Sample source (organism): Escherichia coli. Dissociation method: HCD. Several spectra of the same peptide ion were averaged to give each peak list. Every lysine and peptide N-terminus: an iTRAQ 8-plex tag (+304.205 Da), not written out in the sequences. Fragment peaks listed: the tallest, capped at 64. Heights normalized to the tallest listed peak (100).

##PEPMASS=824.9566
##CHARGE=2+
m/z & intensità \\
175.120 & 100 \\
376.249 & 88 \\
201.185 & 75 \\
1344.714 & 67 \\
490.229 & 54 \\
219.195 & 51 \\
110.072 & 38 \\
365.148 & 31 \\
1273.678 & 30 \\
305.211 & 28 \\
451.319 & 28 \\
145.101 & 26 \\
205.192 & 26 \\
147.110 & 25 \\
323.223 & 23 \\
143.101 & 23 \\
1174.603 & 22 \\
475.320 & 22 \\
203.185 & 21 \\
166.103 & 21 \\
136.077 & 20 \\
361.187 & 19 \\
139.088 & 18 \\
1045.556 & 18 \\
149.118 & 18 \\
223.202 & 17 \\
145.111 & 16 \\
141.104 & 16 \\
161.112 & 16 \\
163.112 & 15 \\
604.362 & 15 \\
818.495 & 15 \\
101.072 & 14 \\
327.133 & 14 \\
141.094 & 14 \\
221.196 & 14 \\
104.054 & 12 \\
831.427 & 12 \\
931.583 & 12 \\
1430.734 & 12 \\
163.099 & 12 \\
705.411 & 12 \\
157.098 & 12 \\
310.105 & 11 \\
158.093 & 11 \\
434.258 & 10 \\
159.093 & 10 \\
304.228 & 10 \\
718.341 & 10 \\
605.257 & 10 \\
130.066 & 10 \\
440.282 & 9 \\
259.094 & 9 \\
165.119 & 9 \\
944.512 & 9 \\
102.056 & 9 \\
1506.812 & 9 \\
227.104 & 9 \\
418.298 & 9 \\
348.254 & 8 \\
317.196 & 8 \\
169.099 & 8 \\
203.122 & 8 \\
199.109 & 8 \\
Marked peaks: imm E 102.06, y1-17 158.09, y1 175.12, cleaved tag 305.21, a1 348.25, y3 361.19, b1 376.25, b2 475.32, y4 490.23, b3 604.36, y5 605.26, b4 705.41, y6 718.34, b5 818.50, y7 831.43, b6 931.58, y8 944.51, y9 1045.56, y10 1174.60, y11 1273.68
Plausible peptides:
1) AVETLILDEADR (secure)
Modified residues: only the fixed ones
Theoretical neutral mass: 1647.8986 Da
Organism: Escherichia coli